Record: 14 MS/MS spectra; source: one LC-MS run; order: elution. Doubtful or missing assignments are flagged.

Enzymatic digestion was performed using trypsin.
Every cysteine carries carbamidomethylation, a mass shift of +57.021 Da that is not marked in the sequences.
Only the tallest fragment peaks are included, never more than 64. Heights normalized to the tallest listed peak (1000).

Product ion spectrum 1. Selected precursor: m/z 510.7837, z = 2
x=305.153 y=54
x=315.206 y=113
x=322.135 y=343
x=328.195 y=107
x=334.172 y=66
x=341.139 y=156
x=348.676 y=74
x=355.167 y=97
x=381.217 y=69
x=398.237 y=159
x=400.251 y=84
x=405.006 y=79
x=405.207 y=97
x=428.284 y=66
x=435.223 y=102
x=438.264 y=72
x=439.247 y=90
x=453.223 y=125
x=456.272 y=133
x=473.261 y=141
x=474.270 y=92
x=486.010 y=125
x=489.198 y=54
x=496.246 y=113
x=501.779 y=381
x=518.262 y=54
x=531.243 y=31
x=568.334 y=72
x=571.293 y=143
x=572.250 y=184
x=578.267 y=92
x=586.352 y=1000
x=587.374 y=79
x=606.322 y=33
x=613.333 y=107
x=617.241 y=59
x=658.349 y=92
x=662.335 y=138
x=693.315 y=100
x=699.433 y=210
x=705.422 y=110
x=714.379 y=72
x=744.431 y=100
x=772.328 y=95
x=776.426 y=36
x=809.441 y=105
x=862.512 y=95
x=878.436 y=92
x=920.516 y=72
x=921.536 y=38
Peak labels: 473.261 = y5, 586.352 = y6 +L, 699.433 = y7 +L, 862.512 = y8 +Y, 322.135 = b3 +TGY, 435.223 = b4 +L, 398.237 = y4-H2O, 568.334 = y6-H2O, 658.349 = b7-H2O, 501.779 = parent-H2O²⁺, 334.172 = internal-GYL
Sequence: TGYLLGATPK [fairly high, 90%]
PTMs: none

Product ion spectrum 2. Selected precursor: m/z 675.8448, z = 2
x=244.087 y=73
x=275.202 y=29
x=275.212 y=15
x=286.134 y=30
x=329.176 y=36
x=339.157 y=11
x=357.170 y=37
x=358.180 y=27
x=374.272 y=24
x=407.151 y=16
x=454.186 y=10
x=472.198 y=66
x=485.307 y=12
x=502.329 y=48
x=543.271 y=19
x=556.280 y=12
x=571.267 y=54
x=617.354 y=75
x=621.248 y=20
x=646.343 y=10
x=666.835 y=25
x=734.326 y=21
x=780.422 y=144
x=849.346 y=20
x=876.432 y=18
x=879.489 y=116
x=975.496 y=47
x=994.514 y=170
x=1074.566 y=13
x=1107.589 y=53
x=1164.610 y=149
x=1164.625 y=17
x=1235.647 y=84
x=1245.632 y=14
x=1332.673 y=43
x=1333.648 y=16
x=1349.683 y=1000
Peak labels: 275.202 = y2 +KK, 374.272 = y3 +V, 502.329 = y4 +Q, 617.354 = y5 +D, 780.422 = y6 +Y, 879.489 = y7 +V, 994.514 = y8 +D, 1107.589 = y9 +L, 1164.625 = y10 +G, 1235.647 = y11 +A, 244.087 = b3 +DAG, 357.170 = b4 +L, 472.198 = b5 +D, 571.267 = b6 +V, 734.326 = b7 +Y, 849.346 = b8 +D, 485.307 = y4-NH3, 339.157 = b4-H2O, 454.186 = b5-H2O, 329.176 = a4, 543.271 = a6, 666.835 = parent-H2O²⁺, 286.134 = internal-GLD, 407.151 = internal-YDQ
Sequence: DAGLDVYDQVKK [high, 99%]
PTMs: none

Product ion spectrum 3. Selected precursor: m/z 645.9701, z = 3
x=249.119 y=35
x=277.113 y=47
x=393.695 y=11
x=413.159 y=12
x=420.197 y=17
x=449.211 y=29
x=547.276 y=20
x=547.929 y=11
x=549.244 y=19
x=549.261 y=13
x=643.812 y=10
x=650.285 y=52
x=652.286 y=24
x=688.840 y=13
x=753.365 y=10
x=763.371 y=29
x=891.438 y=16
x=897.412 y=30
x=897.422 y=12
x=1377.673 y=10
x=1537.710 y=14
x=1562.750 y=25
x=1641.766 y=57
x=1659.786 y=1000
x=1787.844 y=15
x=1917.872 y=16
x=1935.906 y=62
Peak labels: 420.197 = y4, 549.244 = y5 +E, 650.285 = y6 +T, 763.371 = y7 +L, 891.438 = y8 +Q, 688.840 = y12²⁺, 753.365 = y13²⁺ +E, 1562.750 = y14 +G, 1659.786 = y15 +P, 277.113 = b2 +FE, 643.812 = b11²⁺, 1641.766 = y15-H2O, 249.119 = a2, 1935.906 = parent
Sequence: FEPGEEKEVQLTEMGGR [high, 99%]
PTMs: none

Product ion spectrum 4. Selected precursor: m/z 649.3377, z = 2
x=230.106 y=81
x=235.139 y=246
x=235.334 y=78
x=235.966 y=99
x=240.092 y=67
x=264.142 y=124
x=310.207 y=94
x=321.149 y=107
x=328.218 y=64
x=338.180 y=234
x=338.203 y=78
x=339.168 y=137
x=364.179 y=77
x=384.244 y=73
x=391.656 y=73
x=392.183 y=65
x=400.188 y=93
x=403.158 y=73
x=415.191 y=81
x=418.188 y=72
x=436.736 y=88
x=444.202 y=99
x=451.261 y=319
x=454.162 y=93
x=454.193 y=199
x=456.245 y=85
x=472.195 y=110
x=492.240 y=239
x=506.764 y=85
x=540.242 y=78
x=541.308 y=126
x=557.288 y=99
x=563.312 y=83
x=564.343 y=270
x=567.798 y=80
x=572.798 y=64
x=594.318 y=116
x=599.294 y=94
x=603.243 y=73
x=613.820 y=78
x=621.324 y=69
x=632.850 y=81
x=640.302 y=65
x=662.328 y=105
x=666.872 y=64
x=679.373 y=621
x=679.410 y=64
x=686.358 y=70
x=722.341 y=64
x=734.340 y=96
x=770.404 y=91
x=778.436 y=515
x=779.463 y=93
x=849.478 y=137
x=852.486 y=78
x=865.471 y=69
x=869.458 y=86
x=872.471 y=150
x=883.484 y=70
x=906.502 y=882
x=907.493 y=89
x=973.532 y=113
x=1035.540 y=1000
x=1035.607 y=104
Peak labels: 338.180 = y2 +YR, 451.261 = y3 +I, 564.343 = y4 +I, 679.373 = y5 +D, 778.436 = y6 +V, 849.478 = y7 +A, 906.502 = y8 +G, 1035.540 = y9 +E, 567.798 = y10²⁺ +V, 392.183 = b3 +YVE, 734.340 = b7, 321.149 = y2-NH3, 235.139 = a2, 364.179 = a3
Sequence: YVEGAVDIIYR [high, 99%]
PTMs: none

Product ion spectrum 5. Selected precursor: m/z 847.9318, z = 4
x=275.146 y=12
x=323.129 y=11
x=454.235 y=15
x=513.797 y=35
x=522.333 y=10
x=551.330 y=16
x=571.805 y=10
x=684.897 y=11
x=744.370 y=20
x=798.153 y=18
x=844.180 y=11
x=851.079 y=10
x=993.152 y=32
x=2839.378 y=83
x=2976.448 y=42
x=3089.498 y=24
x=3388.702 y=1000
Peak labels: 513.797 = y9²⁺, 744.370 = y19³⁺, 2839.378 = y25, 2976.448 = y26 +H, 3089.498 = y27 +I, 3388.702 = parent
Sequence: SLVIHPATTTHSQCTEEELLDQGIKPNTIR [low, 60%]

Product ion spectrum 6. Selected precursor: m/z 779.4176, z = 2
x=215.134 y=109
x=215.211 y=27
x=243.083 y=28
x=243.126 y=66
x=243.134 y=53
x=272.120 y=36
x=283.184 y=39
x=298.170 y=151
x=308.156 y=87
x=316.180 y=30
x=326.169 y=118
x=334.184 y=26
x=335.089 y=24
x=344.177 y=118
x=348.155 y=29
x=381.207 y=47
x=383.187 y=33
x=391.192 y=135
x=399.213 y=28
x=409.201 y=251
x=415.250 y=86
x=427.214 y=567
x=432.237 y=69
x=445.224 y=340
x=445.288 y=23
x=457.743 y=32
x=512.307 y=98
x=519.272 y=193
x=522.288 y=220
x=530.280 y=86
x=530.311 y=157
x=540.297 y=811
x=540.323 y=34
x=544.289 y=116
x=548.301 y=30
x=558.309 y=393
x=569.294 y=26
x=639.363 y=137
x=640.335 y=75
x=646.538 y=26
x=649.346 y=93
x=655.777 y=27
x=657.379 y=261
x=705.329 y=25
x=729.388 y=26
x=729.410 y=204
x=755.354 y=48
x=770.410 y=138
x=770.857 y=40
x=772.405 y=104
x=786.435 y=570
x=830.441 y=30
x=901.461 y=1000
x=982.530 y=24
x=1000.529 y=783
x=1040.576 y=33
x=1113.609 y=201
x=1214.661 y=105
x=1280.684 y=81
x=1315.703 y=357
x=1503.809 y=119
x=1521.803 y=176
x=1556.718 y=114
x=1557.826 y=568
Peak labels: 432.237 = y4, 519.272 = y5 +S, 729.410 = y7 +PI, 786.435 = y8 +G, 901.461 = y9 +D, 1000.529 = y10 +V, 1113.609 = y11 +I, 1214.661 = y12 +T, 1315.703 = y13 +T, 243.134 = b2 +EI, 344.177 = b3 +T, 445.224 = b4 +T, 558.309 = b5 +I, 657.379 = b6 +V, 772.405 = b7 +D, 982.530 = y10-H2O, 548.301 = y11-H2O²⁺, 649.346 = y13-H2O²⁺, 326.169 = b3-H2O, 427.214 = b4-H2O, 540.297 = b5-H2O, 639.363 = b6-H2O, 215.134 = a2, 316.180 = a3, 770.410 = parent-H2O²⁺, 1557.826 = parent, 272.120 = internal-VDG, 415.250 = internal-TTIV
Sequence: EITTIVDGPISGEVK [high, 99%]
PTMs: none

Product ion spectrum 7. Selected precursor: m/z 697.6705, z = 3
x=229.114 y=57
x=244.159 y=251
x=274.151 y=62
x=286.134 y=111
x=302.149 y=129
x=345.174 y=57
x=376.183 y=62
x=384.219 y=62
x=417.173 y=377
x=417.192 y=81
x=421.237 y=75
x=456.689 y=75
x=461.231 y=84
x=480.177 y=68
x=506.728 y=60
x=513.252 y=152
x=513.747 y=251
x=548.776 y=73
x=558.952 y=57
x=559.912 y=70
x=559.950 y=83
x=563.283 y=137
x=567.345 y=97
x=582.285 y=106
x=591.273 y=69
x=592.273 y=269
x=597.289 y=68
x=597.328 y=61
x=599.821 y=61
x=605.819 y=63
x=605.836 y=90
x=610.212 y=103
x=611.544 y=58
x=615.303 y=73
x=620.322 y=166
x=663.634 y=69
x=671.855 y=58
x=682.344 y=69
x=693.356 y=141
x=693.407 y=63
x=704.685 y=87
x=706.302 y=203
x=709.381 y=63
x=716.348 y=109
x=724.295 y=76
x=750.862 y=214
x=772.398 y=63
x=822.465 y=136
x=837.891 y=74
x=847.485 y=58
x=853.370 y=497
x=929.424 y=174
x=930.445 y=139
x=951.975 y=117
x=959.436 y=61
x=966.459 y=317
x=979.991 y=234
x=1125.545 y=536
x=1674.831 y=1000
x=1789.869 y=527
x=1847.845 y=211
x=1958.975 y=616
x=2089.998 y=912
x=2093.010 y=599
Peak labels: 244.159 = y2 +PK, 591.273 = y5 +MTD, 706.302 = y6 +D, 853.370 = y7 +F, 966.459 = y8 +L, 1674.831 = y15, 1789.869 = y16 +D, 597.289 = y16³⁺, 951.975 = y17²⁺ +I, 302.149 = b3 +MGI, 417.173 = b4 +D, 929.424 = b9, 513.747 = b10²⁺ +P, 1125.545 = b11 +V, 563.283 = b11²⁺, 693.356 = b13²⁺ +LF, 750.862 = b14²⁺ +D, 1847.845 = b17 +MTD, 345.174 = internal-SKE, 376.183 = internal-LFD, 384.219 = internal-PASK
Sequence: MGIDPASKEPVLFDMTDPK [high, 99%]
PTMs: none

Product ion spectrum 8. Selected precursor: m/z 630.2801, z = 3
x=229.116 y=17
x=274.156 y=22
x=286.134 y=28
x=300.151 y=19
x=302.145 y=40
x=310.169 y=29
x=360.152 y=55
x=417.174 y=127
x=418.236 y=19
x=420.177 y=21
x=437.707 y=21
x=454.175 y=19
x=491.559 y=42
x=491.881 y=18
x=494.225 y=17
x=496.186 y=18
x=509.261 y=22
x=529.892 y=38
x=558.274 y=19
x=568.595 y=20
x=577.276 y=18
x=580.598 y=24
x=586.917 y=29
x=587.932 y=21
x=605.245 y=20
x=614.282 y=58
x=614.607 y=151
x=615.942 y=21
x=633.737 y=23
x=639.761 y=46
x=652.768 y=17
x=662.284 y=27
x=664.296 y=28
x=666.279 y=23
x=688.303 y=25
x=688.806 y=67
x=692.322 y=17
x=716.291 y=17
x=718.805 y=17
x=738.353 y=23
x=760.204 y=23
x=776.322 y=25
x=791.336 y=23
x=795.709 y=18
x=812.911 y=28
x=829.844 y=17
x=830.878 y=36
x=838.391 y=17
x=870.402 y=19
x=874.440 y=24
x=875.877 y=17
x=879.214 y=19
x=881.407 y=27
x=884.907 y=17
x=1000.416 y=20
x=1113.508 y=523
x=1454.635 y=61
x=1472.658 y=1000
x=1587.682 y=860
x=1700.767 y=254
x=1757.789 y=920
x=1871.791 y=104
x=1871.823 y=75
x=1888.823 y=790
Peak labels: 310.169 = y2 +YK, 1000.416 = y7, 1113.508 = y8 +I, 688.303 = y10²⁺ +FD, 1472.658 = y11 +P, 1587.682 = y12 +D, 1700.767 = y13 +I, 1757.789 = y14 +G, 302.145 = b3 +MGI, 417.174 = b4 +D, 776.322 = b7 +PFD, 1454.635 = y11-H2O, 870.402 = y14-H2O²⁺, 274.156 = a3, 1888.823 = parent, 229.116 = internal-ID, 360.152 = internal-DPF
Sequence: MGIDPFDIREMNCYK [high, 99%]
PTMs: only the fixed ones

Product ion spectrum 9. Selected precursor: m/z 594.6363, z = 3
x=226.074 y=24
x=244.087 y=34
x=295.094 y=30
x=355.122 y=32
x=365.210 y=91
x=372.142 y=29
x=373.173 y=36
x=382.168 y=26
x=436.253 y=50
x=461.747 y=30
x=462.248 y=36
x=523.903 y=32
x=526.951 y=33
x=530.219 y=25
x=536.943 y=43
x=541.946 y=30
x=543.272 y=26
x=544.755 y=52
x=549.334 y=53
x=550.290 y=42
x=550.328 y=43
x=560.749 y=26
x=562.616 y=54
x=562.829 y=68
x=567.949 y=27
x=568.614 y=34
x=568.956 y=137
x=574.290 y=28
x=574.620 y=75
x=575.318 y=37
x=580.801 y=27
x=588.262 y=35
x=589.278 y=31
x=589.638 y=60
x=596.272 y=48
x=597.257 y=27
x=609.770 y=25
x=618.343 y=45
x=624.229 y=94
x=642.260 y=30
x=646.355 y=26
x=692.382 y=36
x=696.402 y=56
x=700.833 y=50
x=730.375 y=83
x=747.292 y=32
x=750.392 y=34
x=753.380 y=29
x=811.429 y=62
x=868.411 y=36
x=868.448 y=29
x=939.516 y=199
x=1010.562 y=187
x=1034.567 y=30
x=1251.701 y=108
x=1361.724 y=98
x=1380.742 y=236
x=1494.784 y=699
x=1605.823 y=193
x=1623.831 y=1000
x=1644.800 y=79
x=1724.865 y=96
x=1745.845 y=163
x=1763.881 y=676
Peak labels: 365.210 = y3 +FAK, 436.253 = y4 +A, 549.334 = y5 +L, 696.402 = y6 +F, 811.429 = y7 +D, 939.516 = y8 +K, 1010.562 = y9 +A, 1251.701 = y11 +QL, 1380.742 = y12 +E, 1494.784 = y13 +N, 1623.831 = y14 +E, 541.946 = y14³⁺, 1724.865 = y15 +T, 461.747 = y8-NH3²⁺, 1605.823 = y14-H2O, 700.833 = b13-NH3²⁺
Sequence: GTENEQLAKDFLAFAK [high, 99%]
PTMs: none

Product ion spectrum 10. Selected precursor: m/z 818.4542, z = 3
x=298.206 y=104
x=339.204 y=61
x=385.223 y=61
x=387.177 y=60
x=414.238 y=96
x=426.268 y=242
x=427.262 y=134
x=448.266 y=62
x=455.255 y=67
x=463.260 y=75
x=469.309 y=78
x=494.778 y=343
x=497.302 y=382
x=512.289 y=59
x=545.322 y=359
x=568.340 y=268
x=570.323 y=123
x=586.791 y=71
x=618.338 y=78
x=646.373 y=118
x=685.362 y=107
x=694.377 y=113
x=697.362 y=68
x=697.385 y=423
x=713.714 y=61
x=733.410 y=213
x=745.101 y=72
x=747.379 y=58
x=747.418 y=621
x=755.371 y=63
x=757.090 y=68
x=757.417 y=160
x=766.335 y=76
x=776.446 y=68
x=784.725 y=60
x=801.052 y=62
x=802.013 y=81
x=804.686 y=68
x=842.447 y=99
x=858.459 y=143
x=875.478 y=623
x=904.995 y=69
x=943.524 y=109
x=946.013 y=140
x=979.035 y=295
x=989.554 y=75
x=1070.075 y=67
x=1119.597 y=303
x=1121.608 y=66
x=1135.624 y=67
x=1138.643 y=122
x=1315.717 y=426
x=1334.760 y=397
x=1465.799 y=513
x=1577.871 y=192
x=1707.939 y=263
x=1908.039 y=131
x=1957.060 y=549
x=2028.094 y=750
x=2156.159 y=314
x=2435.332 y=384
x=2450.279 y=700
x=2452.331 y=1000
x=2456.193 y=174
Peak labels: 448.266 = y4, 545.322 = y5 +P, 646.373 = y6 +T, 747.418 = y7 +T, 875.478 = y8 +Q, 494.778 = y9²⁺ +I, 1119.597 = y10 +M, 1315.717 = y12 +PV, 943.524 = y17²⁺, 1957.060 = y18 +A, 979.035 = y18²⁺, 2028.094 = y19 +A, 2156.159 = y20 +Q, 298.206 = b3 +AII, 426.268 = b4 +Q, 497.302 = b5 +A, 568.340 = b6 +A, 697.385 = b7 +E, 1138.643 = b11, 618.338 = b12²⁺ +P, 1334.760 = b13 +V, 1465.799 = b14 +M, 733.410 = b14²⁺, 858.459 = y8-NH3, 685.362 = y13-NH3²⁺, 1070.075 = y20-NH3²⁺, 1121.608 = b11-NH3, 946.013 = b18-H2O²⁺, 469.309 = a5
Sequence: AIIQAAEELKAPVMIQTTPSTIK [high, 99%]
PTMs: none

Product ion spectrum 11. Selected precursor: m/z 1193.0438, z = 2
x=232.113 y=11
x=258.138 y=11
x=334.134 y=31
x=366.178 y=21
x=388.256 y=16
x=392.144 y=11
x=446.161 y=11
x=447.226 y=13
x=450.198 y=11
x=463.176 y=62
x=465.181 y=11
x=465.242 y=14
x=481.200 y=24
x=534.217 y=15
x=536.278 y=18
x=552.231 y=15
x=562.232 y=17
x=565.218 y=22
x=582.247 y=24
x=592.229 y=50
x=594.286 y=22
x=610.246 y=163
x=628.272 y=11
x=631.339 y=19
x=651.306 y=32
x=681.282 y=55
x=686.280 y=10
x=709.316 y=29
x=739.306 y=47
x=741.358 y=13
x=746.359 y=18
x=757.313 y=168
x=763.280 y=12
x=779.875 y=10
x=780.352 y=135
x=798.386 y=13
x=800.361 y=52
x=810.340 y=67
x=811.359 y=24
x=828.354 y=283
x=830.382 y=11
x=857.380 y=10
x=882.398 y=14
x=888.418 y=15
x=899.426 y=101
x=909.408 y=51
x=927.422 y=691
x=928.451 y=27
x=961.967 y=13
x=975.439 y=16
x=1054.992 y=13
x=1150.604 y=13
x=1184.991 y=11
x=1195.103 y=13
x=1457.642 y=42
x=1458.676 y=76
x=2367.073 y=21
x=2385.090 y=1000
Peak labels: 388.256 = y3 +IQK, 631.339 = y5 +NE, 746.359 = y6 +D, 975.439 = y8 +ND, 1458.676 = y13, 888.418 = y16²⁺ +FAV, 961.967 = y17²⁺ +F, 1054.992 = y19²⁺ +DA, 392.144 = b3 +EFD, 463.176 = b4 +A, 610.246 = b5 +F, 757.313 = b6 +F, 828.354 = b7 +A, 927.422 = b8 +V, 592.229 = b5-H2O, 739.306 = b6-H2O, 810.340 = b7-H2O, 909.408 = b8-H2O, 800.361 = a7, 899.426 = a8, 2385.090 = parent, 366.178 = internal-AFF
Sequence: EFDAFFAVPGSEINDDNEIQK [high, 99%]
PTMs: none

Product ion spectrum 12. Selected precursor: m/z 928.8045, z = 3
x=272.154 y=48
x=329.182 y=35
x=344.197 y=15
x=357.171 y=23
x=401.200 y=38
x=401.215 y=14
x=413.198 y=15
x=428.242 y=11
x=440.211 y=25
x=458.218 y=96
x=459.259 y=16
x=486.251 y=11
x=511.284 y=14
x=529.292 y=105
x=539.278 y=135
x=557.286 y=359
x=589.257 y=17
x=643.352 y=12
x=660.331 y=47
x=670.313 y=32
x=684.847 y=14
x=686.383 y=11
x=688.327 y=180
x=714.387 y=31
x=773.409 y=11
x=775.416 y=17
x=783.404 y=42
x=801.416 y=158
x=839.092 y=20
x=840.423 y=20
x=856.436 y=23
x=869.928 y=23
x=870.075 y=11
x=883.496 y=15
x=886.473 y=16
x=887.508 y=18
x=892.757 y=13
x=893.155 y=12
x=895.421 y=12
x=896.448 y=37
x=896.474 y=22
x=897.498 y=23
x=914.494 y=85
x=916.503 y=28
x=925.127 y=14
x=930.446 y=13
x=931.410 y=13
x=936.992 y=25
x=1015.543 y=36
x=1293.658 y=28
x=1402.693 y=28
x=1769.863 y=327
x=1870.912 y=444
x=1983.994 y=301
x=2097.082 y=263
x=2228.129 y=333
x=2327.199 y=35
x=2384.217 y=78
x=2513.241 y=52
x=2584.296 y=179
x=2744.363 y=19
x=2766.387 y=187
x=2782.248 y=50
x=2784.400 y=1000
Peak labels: 1769.863 = y16, 1870.912 = y17 +T, 1983.994 = y18 +L, 2097.082 = y19 +L, 2228.129 = y20 +M, 2327.199 = y21 +V, 2384.217 = y22 +G, 2513.241 = y23 +E, 2584.296 = y24 +A, 401.200 = b4, 458.218 = b5 +G, 557.286 = b6 +V, 688.327 = b7 +M, 801.416 = b8 +L, 914.494 = b9 +L, 1015.543 = b10 +T, 440.211 = b5-H2O, 539.278 = b6-H2O, 670.313 = b7-H2O, 783.404 = b8-H2O, 896.474 = b9-H2O, 529.292 = a6, 660.331 = a7, 2784.400 = parent, 344.197 = internal-VML, 459.259 = internal-MLLT
Sequence: SLAEGVMLLTPFSATATDEKSQNFVK [fairly high, 90%]
PTMs: none

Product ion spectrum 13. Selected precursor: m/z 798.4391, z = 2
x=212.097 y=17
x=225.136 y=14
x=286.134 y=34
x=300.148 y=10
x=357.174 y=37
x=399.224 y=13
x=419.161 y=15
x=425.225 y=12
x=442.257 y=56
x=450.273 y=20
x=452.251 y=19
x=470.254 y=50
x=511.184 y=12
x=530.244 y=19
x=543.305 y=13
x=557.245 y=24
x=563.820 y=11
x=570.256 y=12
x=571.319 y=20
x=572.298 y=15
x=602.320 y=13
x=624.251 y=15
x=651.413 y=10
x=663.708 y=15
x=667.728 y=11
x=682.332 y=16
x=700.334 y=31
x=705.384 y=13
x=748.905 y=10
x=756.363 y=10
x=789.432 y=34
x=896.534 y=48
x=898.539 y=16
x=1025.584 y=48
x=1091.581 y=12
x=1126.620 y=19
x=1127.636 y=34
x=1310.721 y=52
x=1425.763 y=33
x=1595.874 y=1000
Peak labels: 450.273 = y3 +FKR, 896.534 = y7, 1025.584 = y8 +E, 1126.620 = y9 +T, 563.820 = y9²⁺, 1310.721 = y11 +AI, 1425.763 = y12 +D, 748.905 = y13²⁺ +A, 286.134 = b3 +VAD, 357.174 = b4 +A, 470.254 = b5 +I, 571.319 = b6 +T, 700.334 = b7 +E, 452.251 = b5-H2O, 682.332 = b7-H2O, 789.432 = parent-H2O²⁺, 1595.874 = parent
Sequence: VADAITEVFSLFKR [high, 99%]
PTMs: none

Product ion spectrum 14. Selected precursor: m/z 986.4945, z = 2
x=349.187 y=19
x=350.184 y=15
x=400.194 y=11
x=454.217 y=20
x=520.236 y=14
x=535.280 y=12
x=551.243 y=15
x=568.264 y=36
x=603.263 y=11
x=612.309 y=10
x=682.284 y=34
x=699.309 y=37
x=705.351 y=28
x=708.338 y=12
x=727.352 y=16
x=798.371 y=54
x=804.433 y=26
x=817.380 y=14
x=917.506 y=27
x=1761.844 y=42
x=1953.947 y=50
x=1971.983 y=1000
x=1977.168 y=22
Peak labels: 349.187 = y3 +MAK, 705.351 = y6 +QEV, 804.433 = y7 +V, 917.506 = y8 +I, 1761.844 = y15, 454.217 = b4, 568.264 = b5 +N, 699.309 = b6 +M, 798.371 = b7 +V, 551.243 = b5-NH3, 682.284 = b6-NH3, 1971.983 = parent
Sequence: PINENMVQEIVQEVMAK [high, 99%]
PTMs: none